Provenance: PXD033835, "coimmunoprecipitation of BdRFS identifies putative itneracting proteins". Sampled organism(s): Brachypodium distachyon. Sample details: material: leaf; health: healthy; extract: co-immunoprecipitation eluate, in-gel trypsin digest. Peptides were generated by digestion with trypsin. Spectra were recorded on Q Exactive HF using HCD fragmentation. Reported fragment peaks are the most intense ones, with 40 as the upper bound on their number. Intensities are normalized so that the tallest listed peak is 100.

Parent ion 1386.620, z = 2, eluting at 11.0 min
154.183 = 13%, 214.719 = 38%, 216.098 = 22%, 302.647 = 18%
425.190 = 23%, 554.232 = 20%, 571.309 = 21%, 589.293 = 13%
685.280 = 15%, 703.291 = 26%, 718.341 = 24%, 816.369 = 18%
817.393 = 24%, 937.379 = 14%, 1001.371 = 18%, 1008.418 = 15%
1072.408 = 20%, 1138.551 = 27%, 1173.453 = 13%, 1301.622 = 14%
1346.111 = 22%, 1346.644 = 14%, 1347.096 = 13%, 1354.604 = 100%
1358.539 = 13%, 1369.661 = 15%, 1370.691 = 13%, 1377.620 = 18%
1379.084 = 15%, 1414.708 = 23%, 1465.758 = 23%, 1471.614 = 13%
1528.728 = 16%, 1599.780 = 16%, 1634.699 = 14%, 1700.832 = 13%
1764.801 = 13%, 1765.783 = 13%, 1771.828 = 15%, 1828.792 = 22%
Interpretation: SQAETGEIKGHYLNATAGTC[Carbamidomethyl]EEMM[Oxidation]K
Assignment confidence: 65%
Also possible: SQAETGEIKGHYLNATAGTC[Carbamidomethyl]EEM[Oxidation]MK - 35%
The fragments leave the site open.
Annotation (top candidate):
ion	m/z
y3	425.190
y4	554.232
y8	1001.371
y9	1072.408
y10	1173.453
y12	1358.539
y13	1471.614
y14	1634.699
y16	1828.792
b2	216.098
b7	703.291
b8	816.369
b11	1138.551
b12	1301.622
b13	1414.708
b14	1528.728
b15	1599.780
b16	1700.832
b17	1771.828
y8-CH4SO	937.379
y9-CH4SO	1008.418
b7-H2O	685.280
parent-H2O++	1377.620